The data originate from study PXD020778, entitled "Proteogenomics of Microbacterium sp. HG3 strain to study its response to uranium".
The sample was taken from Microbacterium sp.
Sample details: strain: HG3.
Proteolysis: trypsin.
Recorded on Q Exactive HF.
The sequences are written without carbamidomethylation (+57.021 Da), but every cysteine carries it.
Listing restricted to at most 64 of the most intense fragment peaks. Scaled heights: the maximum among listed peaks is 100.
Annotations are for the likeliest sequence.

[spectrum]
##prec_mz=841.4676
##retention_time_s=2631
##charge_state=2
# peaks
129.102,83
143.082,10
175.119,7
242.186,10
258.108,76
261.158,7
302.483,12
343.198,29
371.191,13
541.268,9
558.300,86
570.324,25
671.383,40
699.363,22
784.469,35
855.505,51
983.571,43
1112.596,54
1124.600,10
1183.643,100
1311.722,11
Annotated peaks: 175.119 is y1, 558.300 is y6, 671.383 is y7, 784.469 is y8, 855.505 is y9, 983.571 is y10, 1112.596 is y11, 1183.643 is y12, 1311.722 is y13, 143.082 is b2, 258.108 is b3, 371.191 is b4, 570.324 is b6, 699.363 is b7, 541.268 is y6-NH3, 343.198 is a4, 242.186 is LK internal
Possible sequences: {"AADLKAEQALLPASGAR": "99%"}
Modifications: none; Theoretical neutral mass: 1680.9159 Da; Share of listed intensity explained: 85%; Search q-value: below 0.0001; Measured neutral mass: 1680.921 Da; Stretches of unproven order: P12-A16